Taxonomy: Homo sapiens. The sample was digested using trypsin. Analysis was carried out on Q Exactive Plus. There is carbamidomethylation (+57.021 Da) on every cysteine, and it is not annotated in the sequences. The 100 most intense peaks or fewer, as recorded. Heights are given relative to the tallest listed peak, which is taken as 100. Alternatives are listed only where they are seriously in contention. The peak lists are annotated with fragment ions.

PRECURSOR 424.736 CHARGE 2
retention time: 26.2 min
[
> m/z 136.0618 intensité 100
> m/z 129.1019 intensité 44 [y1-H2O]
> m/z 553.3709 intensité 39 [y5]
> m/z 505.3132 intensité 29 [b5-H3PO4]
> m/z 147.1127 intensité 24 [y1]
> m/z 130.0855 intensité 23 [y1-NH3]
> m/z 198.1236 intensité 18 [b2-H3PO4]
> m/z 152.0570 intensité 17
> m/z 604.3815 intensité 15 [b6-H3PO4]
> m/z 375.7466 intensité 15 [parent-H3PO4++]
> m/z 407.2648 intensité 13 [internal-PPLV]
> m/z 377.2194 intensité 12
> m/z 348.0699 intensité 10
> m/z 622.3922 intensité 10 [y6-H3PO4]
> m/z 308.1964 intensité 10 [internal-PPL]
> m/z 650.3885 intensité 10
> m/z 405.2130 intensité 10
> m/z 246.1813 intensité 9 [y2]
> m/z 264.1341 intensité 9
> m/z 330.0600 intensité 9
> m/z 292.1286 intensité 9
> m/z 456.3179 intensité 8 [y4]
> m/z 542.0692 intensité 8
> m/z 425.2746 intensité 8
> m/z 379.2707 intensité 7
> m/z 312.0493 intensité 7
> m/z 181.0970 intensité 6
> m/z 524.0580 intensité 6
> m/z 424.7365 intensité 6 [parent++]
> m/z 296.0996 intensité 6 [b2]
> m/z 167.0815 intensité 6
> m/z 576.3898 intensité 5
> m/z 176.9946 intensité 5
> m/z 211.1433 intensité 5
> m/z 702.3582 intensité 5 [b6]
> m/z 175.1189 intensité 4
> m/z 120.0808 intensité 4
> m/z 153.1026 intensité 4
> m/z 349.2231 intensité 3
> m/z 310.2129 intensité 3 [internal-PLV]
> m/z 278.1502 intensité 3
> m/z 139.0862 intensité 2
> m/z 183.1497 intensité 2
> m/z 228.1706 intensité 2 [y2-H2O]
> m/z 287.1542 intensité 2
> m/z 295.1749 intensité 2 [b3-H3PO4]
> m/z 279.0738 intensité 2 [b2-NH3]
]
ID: KS(+79.97)PPLVK (confident, 99%)
PTMs: phosphorylation on S2; Elemental formula: C36H66N9O12P; Monoisotopic mass: 847.4569 Da; Intensity explained: 51%; Bonds covered: 4 of 6; Taxon: Homo sapiens; Order not shown by the fragments: K1-S2, P4-L5